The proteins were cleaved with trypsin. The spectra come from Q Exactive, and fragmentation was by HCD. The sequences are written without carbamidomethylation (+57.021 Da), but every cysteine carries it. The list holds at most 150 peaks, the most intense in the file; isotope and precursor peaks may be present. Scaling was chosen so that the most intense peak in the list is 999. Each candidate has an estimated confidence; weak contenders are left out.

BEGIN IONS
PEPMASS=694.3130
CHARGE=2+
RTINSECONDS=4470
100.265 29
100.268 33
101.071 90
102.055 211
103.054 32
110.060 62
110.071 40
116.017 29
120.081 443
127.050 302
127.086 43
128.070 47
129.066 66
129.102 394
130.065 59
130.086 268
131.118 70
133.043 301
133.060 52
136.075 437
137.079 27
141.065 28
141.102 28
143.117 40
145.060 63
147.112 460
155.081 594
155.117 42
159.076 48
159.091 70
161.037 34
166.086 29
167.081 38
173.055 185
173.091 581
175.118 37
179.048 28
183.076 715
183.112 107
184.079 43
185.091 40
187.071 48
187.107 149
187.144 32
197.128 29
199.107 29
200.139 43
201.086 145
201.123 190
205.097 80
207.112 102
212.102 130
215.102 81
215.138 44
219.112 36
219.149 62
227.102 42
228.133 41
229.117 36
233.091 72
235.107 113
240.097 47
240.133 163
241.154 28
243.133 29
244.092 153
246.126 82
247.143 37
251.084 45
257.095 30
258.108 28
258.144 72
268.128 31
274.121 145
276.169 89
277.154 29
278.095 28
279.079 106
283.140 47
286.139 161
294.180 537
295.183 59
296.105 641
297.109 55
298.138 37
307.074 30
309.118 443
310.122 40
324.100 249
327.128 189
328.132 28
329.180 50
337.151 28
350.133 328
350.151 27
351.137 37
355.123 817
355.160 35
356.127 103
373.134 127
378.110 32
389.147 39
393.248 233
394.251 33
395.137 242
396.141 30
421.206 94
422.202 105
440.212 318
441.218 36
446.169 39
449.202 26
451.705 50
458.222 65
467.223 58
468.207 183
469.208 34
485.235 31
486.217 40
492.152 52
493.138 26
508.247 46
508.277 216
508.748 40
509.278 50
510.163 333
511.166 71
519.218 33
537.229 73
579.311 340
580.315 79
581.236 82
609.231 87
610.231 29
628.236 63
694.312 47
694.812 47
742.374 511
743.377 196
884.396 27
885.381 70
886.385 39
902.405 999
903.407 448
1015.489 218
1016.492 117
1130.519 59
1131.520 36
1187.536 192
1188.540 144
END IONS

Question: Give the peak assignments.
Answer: 101.071 (AG-CO internal); 102.055 (a1); 120.081 (imm. F); 129.066 (AG internal); 129.102 (y1-H2O); 130.086 (y1-NH3); 133.043 (imm. C(cam)); 136.075 (imm. Y); 137.079 (imm. Y+i); 145.060 (GD-CO internal); 147.112 (y1); 159.076 (AD-CO internal); 173.055 (GD internal); 173.091 (a2); 183.076 (b2-H2O); 184.079 (b2-H2O+i); 187.071 (AD internal); 187.107 (DV-CO internal); 201.086 (b2); 201.123 (DI-CO internal); 207.112 (YA-CO internal); 215.102 (DV internal); 219.149 (VF-CO internal); 229.117 (DI internal); 235.107 (YA internal); 240.097 (b3-H2O); 244.092 (AGD internal); 246.126 (IC-CO internal); 247.143 (VF internal); 258.108 (b3); 274.121 (IC internal); 276.169 (y2-H2O); 277.154 (y2-NH3); 286.139 (GDI internal); 294.180 (y2); 295.183 (y2+i); 296.105 (CY-CO internal); 297.109 (CY-CO internal+i); 324.100 (CY internal); 350.133 (YAD internal); 351.137 (YAD internal+i); 355.123 (b4-H2O); 356.127 (b4-H2O+i); 373.134 (b4); 389.147 (DIC internal); 393.248 (y3); 394.251 (y3+i); 395.137 (CYA internal); 396.141 (CYA internal+i); 446.169 (GDIC internal); 449.202 (YADV internal); 451.705 (y7^2); 458.222 (a5); 468.207 (b5-H2O); 469.208 (b5-H2O+i); 486.217 (b5); 508.247 (y8^2); 508.277 (y4); 508.748 (y8^2+i); 509.278 (y4+i); 510.163 (CYAD internal); 511.166 (CYAD internal+i); 579.311 (y5); 580.315 (y5+i); 628.236 (b6-H2O); 694.312 (p^2); 694.812 (p^2+i); 742.374 (y6); 743.377 (y6+i); 884.396 (y7-H2O); 885.381 (y7-NH3); 886.385 (y7-NH3+i); 902.405 (y7); 903.407 (y7+i); 1015.489 (y8); 1016.492 (y8+i); 1130.519 (y9); 1131.520 (y9+i); 1187.536 (y10); 1188.540 (y10+i)

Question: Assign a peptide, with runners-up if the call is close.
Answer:
  EAGDICYADVFK [99%]

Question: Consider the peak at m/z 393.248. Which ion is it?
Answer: m/z 393.248 is y3: the last 3 residues (VFK), charge 1+.